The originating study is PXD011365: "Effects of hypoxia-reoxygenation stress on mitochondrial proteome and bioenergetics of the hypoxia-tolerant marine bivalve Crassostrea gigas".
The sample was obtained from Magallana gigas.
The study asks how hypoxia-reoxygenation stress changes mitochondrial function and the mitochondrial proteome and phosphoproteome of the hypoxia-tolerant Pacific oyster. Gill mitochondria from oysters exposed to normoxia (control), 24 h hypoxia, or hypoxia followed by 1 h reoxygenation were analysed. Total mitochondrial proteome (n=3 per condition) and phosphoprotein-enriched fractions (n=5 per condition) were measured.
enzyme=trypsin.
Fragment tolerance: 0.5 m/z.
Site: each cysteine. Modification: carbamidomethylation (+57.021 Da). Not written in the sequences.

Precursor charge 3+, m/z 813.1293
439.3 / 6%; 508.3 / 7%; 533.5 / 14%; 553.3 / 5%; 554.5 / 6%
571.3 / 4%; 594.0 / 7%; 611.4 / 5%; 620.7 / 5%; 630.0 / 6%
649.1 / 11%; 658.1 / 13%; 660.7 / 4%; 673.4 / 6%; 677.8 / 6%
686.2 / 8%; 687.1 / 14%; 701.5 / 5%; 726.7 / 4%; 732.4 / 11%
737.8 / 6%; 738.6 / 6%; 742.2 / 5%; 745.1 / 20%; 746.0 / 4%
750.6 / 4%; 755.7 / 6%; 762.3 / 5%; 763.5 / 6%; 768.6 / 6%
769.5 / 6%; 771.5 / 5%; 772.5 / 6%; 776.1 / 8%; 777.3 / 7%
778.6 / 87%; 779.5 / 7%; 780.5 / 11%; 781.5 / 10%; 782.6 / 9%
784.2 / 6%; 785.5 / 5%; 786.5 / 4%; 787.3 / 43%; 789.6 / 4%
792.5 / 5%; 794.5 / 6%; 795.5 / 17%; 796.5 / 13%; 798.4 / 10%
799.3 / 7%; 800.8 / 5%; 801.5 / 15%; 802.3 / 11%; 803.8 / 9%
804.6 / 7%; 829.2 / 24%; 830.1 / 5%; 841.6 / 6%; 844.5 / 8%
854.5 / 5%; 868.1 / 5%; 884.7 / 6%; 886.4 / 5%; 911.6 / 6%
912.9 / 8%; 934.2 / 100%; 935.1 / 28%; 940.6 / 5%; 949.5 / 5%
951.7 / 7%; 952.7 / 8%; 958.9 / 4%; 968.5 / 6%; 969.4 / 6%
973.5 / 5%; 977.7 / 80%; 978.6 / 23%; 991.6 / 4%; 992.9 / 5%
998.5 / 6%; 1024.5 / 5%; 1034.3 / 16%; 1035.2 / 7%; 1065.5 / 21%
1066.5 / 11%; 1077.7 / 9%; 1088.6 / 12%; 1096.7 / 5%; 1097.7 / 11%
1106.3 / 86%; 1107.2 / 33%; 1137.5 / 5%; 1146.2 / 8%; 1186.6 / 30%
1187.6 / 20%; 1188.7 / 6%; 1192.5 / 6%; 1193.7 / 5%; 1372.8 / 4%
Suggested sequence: LIGSLSPLPAPAKPDTVNSSFVVK 99%
Modifications: none; Elemental formula: C112H185N27O33; Calculated monoisotopic mass: 2436.3628 Da; Explained intensity: 30%; Bond coverage: 8 of 23; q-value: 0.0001; Precursor neutral mass: 2436.366 Da; Residues whose order the peaks leave open: P7-L8, P9-A10, P11-K13, P14-K24
Ion assignments: y11 at 1192.5, y14²⁺ at 745.1, y16²⁺ at 829.2, y18²⁺ at 934.2, y19²⁺ at 977.7, y20²⁺ at 1034.3, y21²⁺ at 1077.7, y22²⁺ at 1106.3, b6 at 571.3, b10 at 949.5, y7 or y15²⁺ at 780.5, y11+i at 1193.7